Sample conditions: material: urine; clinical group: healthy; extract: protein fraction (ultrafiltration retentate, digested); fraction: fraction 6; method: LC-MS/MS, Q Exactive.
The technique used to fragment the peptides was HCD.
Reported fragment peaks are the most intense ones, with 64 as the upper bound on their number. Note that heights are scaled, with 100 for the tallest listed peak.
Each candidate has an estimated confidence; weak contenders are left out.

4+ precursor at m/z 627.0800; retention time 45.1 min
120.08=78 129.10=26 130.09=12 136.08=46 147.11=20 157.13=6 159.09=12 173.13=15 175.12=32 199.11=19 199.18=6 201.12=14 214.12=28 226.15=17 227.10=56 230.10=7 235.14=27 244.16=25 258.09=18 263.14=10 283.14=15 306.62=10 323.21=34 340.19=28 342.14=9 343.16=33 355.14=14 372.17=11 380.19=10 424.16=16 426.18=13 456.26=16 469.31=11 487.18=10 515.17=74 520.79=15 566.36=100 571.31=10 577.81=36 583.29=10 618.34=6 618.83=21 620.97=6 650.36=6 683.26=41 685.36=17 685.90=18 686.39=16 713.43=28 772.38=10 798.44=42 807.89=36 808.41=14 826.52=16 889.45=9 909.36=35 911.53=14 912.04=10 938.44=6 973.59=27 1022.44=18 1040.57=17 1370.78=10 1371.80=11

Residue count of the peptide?
Residue count: 23.

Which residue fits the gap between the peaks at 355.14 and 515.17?
Taking the difference yields 160.03, in agreement with cysteine (C) with carbamidomethylation, residue mass 160.03.

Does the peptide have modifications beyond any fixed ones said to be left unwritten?
Yes, the peptide is modified: carbamidomethylation on C1 and carbamidomethylation on C4.

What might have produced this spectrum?
- C[Carbamidomethyl]PPC[Carbamidomethyl]PAPELLGGPSVFLFPPKPK, very strong, 99%

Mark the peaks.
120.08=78[immonium F] 129.10=26[y1-H2O] 130.09=12[y1-NH3] 136.08=46[?] 147.11=20[y1] 157.13=6[?] 159.09=12[?] 173.13=15[?] 175.12=32[?] 199.11=19[int. PE-CO] 199.18=6[?] 201.12=14[?] 214.12=28[?] 226.15=17[y2-H2O] 227.10=56[int. PE] 230.10=7[a2] 235.14=27[?] 244.16=25[y2] 258.09=18[b2] 263.14=10[?] 283.14=15[?] 306.62=10[?] 323.21=34[int. PPK] 340.19=28[int. PEL] 342.14=9[?] 343.16=33[?] 355.14=14[b3] 372.17=11[?] 380.19=10[?] 424.16=16[?] 426.18=13[int. PC[Carbamidomethyl]PA] 456.26=16[?] 469.31=11[y4] 487.18=10[a4] 515.17=74[b4] 520.79=15[?] 566.36=100[y5] 571.31=10[?] 577.81=36[?] 583.29=10[?] 618.34=6[?] 618.83=21[?] 620.97=6[?] 650.36=6[?] 683.26=41[b6] 685.36=17[?] 685.90=18[y13 2+] 686.39=16[?] 713.43=28[y6] 772.38=10[?] 798.44=42[?] 807.89=36[?] 808.41=14[?] 826.52=16[y7] 889.45=9[?] 909.36=35[b8] 911.53=14[?] 912.04=10[?] 938.44=6[?] 973.59=27[y8] 1022.44=18[b9] 1040.57=17[?] 1370.78=10[y13] 1371.80=11[?]

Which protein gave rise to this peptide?
Immunoglobulin gamma-1 heavy chain (P0DOX5), residues 228 to 250 (other genes whose proteins hold it: 1).